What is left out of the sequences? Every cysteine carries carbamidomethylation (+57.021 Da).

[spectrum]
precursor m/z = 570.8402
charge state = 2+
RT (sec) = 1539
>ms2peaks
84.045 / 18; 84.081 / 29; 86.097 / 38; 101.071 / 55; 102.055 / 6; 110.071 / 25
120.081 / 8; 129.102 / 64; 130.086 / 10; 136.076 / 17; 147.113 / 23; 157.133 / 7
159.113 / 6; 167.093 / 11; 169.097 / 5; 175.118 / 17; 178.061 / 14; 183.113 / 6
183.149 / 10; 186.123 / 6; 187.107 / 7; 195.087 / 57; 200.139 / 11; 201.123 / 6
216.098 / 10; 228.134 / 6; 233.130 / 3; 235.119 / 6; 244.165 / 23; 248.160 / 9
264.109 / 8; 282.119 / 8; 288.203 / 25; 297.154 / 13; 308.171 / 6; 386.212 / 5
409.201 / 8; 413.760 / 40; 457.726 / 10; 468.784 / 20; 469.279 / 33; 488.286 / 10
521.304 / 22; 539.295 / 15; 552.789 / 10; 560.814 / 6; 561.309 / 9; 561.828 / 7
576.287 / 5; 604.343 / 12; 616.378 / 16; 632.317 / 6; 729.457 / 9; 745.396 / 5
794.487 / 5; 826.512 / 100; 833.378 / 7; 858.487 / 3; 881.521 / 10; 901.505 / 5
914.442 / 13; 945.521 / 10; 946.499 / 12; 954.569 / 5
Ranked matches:
* VSQPIKAELR (0.99)
Mods: none; Elemental formula: C50H89N15O15; From protein: Protein phosphatase PP2A regulatory subunit A (100117468, A0A7M7T7M8); Protein positions: 160-169; Precursor neutral mass: 1139.666 Da
Assigned peaks:
y1 175.118
y2 288.203
y4 488.286
y5 616.378
y6 729.457
y7 826.512
y7++ 413.760
y8 954.569
y9++ 521.304
b2 187.107
y8-H2O++ 468.784
y8-NH3++ 469.279
b2-H2O 169.097
b3-H2O 297.154
a2 159.113
precursor-H2O++ 561.828
immonium E-H2O 84.045
immonium K-NH3 84.081
immonium L/I 86.097
immonium Q 101.071
immonium E 102.055

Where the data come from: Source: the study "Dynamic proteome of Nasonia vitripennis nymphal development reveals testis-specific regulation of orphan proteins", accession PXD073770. The sample was sourced from Nasonia vitripennis. The protein sample was treated with trypsin for digestion. The experiment used Q Exactive HF as its mass spectrometer.